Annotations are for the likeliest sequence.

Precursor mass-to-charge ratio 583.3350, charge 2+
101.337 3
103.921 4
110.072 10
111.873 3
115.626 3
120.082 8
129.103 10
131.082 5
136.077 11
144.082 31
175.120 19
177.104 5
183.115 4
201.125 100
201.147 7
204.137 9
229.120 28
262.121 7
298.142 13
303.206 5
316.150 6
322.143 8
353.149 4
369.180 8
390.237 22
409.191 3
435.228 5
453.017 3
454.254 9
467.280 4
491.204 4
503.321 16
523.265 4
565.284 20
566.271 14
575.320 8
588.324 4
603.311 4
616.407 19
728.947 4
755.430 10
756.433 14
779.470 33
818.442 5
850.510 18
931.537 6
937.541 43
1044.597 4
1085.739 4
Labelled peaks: 129.10 y1-H2O, 136.08 immonium Y, 201.13 a2, 204.14 y2, 229.12 b2, 298.14 b3-H2O, 303.21 y3, 316.15 b3, 322.14 int(SAY), 369.18 b4-H2O, 390.24 y4, 435.23 int(LSAY), 503.32 y5, 616.41 y6, 779.47 y7, 850.51 y8, 937.54 y9
Assignment: DLSAYILSVGK, probability 90%
Modified residues: none | Calculated monoisotopic mass: 1164.6390 Da | Error: +14.1 ppm | Bonds covered: 8 of 10 | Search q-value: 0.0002 | From protein: RNA polymerase sigma factor SigA (sigA, A0A4P6I173) | Residues: 262-272 | Precursor neutral mass: 1164.655 Da

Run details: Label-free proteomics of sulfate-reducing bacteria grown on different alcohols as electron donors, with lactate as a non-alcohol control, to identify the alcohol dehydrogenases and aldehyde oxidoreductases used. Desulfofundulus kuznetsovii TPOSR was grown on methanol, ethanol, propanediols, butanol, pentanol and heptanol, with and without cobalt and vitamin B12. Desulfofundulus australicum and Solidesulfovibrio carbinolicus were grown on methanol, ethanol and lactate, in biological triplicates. The sample: material: cells; genotype: wild type; treatment: electron donor: ethanol; dose: 20 mM; medium: sulfate basal medium with cobalt and vitamin B12; time: mid-exponential phase. Peptides were generated by digestion with trypsin. The mass spectrometer used was Orbitrap Exploris 480, with HCD as the fragmentation method.